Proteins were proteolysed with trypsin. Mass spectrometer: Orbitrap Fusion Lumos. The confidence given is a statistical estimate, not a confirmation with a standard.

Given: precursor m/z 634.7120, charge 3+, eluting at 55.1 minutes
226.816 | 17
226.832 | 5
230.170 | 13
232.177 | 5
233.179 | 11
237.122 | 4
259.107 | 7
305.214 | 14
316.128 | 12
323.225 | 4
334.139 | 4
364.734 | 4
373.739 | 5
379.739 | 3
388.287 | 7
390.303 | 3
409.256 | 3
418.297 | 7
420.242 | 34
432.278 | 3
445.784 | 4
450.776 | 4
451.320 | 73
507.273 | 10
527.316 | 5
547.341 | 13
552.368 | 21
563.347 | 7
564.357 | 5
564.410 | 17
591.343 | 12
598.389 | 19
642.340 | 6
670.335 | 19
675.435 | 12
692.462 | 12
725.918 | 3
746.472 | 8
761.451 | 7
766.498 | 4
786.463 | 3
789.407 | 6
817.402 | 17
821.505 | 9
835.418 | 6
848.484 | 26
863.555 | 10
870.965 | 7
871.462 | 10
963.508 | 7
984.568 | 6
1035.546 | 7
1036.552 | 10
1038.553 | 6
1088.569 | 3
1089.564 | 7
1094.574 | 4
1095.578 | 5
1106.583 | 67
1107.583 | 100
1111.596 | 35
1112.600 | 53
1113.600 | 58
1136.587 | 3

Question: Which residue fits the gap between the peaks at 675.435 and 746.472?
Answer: Here the gap is 71.037, a match for alanine (A) with its residue mass of 71.037.

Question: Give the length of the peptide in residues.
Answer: Residues: 11.

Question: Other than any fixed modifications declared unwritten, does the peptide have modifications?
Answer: Yes, this peptide carries a TMTpro tag on K3 and a TMTpro tag on K11.

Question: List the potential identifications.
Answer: LEK(tmtpro)AATYEQIK(tmtpro) [very high]

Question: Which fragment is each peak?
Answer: intact tag (305.214) | b4-H2O++ (364.734) | b4++ (373.739) | b5++ (409.256) | b6-H2O++ (450.776) | y1+ (451.320) | b3+ (675.435) | y3+ (692.462) | b4+ (746.472) | y4+ (821.505) | y5+ (984.568)

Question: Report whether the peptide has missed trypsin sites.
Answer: 1 missed, following K3.

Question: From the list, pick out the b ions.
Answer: b3, b4 and b5.

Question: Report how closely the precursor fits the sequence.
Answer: The calculated m/z equals 634.7112; accordingly, the error equals +1.2 ppm.